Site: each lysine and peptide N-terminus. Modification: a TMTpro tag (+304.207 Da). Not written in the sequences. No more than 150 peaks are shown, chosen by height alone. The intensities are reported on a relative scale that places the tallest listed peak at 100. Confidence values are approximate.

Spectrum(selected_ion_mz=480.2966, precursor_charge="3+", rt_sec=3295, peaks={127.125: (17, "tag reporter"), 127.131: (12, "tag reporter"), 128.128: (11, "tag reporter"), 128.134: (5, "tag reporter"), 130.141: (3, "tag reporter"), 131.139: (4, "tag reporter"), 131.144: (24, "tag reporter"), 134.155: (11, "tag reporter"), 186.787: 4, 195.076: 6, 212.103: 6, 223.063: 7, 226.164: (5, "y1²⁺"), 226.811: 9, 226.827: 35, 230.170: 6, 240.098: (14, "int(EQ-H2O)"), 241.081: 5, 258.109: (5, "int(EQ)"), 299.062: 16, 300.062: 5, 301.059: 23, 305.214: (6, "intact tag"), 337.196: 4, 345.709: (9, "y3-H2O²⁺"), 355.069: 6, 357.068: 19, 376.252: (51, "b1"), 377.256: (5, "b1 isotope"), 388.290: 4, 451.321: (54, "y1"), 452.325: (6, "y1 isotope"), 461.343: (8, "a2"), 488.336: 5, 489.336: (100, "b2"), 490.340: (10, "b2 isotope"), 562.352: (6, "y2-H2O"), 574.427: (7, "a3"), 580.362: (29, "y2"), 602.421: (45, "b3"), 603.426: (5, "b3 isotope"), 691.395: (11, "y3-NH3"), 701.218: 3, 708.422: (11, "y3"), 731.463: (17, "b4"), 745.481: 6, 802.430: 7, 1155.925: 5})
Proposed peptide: ALIEQEK, probability 98%
PTMs: only the fixed ones | Elemental formula: C52[13C]14H113N11[15N]4O19 | Calculated monoisotopic mass: 1437.8688 Da | Mass error: -0.6 ppm | Intensity explained: 73% | Cleavages seen: 6 of 6 | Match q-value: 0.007 | Observed mass: 1437.868 Da | Order not fixed by the main ion series: none

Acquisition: Proteolysis was carried out with trypsin. The mass spectrometer was Orbitrap Fusion Lumos.